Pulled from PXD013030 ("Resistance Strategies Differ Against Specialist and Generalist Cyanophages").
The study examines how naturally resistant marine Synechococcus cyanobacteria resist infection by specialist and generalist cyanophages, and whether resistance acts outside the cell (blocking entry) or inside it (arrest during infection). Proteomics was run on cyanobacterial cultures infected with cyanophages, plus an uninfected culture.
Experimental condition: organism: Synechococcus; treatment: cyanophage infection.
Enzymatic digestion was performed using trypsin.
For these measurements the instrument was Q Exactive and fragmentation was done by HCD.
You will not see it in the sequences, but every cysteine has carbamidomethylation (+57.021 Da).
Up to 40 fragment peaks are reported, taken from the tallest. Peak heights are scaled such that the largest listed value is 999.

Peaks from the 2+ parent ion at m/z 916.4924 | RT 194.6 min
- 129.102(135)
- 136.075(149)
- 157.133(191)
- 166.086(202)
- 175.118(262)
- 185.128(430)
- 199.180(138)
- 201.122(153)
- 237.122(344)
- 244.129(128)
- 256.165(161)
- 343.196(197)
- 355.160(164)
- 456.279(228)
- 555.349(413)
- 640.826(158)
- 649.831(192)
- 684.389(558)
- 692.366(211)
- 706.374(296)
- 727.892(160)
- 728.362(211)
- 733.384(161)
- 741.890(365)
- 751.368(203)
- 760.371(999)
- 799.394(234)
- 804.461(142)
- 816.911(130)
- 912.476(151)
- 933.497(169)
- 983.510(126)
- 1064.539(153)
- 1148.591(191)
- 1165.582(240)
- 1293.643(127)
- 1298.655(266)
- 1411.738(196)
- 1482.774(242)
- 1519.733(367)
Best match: DKVIVEPTSGNTGIALAF
Estimated probability: 0.99
Alternative assignments: none found
PTMs: none
Backbone bonds with an ion: 10 of 17
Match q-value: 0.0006
Specificity: one end was not made by the enzyme
Peak labels: internal IA-CO 157.133; y(1) 166.086; internal IA 185.128; y(2) 237.122; b(2) 244.129; internal ALA 256.165; b(3) 343.196; b(4) 456.279; b(5) 555.349; b(13)-H2O^2 640.826; b(13)^2 649.831; b(6) 684.389; b(14)^2 706.374; b(15)-NH3^2 733.384; b(15)^2 741.890; y(12) 1148.591; b(13) 1298.655; b(14) 1411.738; b(15) 1482.774